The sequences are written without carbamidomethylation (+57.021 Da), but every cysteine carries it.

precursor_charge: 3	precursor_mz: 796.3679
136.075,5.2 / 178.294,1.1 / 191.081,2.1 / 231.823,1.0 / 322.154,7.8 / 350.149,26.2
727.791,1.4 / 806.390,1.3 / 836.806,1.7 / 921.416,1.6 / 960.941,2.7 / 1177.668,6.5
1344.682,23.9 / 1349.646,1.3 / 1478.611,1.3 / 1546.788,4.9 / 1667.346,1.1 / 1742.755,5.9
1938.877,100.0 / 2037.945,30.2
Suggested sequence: YWVPVEYEEEEKTEDKEGK
Confidence in the match: high, 90%
Chemical formula: C107H155N23O39 | Mass error: -1.4 ppm | Intensity explained: 80% | Backbone bonds with an ion: 5 of 18 | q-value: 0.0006 | Source protein: Protein flightless-1 homolog (Flii, Q9JJ28) | Position in protein: 940-958 | Measured neutral mass: 2386.082 Da
Identified fragments:
mz,ion
136.075,immonium Y
322.154,a2
350.149,b2
806.390,y7
921.416,y15++
960.941,y16-H2O++
1742.755,y14
1938.877,y16
2037.945,y17

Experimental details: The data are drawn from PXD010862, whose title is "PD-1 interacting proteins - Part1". Origin (species): Mus musculus. Proteins were cut into peptides with trypsin. Source instrument: Orbitrap Fusion Lumos. The software merged each recognised isotope cluster into one peak at charge 1.